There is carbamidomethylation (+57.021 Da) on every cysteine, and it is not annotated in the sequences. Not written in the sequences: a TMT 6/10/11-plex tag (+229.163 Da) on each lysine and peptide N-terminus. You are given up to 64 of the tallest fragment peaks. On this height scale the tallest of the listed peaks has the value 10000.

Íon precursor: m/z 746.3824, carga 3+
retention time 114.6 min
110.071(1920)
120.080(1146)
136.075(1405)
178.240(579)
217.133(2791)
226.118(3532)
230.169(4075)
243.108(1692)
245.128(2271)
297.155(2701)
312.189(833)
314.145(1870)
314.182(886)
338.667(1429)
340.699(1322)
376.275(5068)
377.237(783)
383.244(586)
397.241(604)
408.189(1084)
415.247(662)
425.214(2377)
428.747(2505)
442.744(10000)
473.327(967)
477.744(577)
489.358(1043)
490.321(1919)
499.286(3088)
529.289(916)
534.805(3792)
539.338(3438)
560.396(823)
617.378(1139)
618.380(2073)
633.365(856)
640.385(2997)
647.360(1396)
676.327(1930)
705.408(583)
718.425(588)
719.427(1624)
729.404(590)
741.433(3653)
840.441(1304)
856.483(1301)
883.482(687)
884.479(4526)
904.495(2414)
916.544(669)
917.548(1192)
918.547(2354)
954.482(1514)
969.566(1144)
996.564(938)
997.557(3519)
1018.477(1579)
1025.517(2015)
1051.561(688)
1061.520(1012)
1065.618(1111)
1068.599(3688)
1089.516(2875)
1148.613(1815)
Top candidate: GQNM(ox)LDGGAPFYTTYK (high)
Elemental formula: C95[13C]8H155N21[15N]2O30S; Calculated mass: 2236.1240 Da; Explained intensity: 37%; Bonds covered: 11 of 15; Source protein: Alpha-methylacyl-CoA racemase (SLC45A2, A0ABI7Y157); Location: 209-224; Taxon: Felis catus; Precursor neutral mass: 2236.125 Da; Order not shown by the fragments: G1-Q2, L5-G8
Annotated peaks:
110.071(1920) <unassigned>
120.080(1146) <Imm-F>
136.075(1405) <Imm-Y>
178.240(579) <unassigned>
217.133(2791) <unassigned>
226.118(3532) <int GAP>
230.169(4075) <whole tag>
243.108(1692) <unassigned>
245.128(2271) <unassigned>
297.155(2701) <unassigned>
312.189(833) <unassigned>
314.145(1870) <unassigned>
314.182(886) <unassigned>
338.667(1429) <unassigned>
340.699(1322) <unassigned>
376.275(5068) <y1>
377.237(783) <unassigned>
383.244(586) <unassigned>
397.241(604) <b2-18>
408.189(1084) <int PFY>
415.247(662) <b2>
425.214(2377) <unassigned>
428.747(2505) <unassigned>
442.744(10000) <unassigned>
473.327(967) <unassigned>
477.744(577) <unassigned>
489.358(1043) <unassigned>
490.321(1919) <unassigned>
499.286(3088) <unassigned>
529.289(916) <b3>
534.805(3792) <unassigned>
539.338(3438) <y2>
560.396(823) <unassigned>
617.378(1139) <unassigned>
618.380(2073) <unassigned>
633.365(856) <unassigned>
640.385(2997) <y3>
647.360(1396) <unassigned>
676.327(1930) <b4>
705.408(583) <unassigned>
718.425(588) <unassigned>
719.427(1624) <unassigned>
729.404(590) <unassigned>
741.433(3653) <y4>
840.441(1304) <b6-64>
856.483(1301) <unassigned>
883.482(687) <unassigned>
884.479(4526) <unassigned>
904.495(2414) <y5>
916.544(669) <unassigned>
917.548(1192) <unassigned>
918.547(2354) <unassigned>
954.482(1514) <b8-64>
969.566(1144) <unassigned>
996.564(938) <unassigned>
997.557(3519) <unassigned>
1018.477(1579) <b8>
1025.517(2015) <b9-64>
1051.561(688) <y6>
1061.520(1012) <a9>
1065.618(1111) <unassigned>
1068.599(3688) <unassigned>
1089.516(2875) <b9>
1148.613(1815) <y7>

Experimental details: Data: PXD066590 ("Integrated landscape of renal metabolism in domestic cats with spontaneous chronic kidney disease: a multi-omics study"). In terms of species, the sample is from Felis catus. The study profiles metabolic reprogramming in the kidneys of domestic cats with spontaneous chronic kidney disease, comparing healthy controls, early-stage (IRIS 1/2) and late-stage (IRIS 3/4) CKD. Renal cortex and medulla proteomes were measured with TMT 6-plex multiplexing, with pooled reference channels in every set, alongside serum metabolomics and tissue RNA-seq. Sample details: material: kidney cortex. Cleavage enzyme: trypsin. The peptides were measured on Orbitrap Fusion Lumos.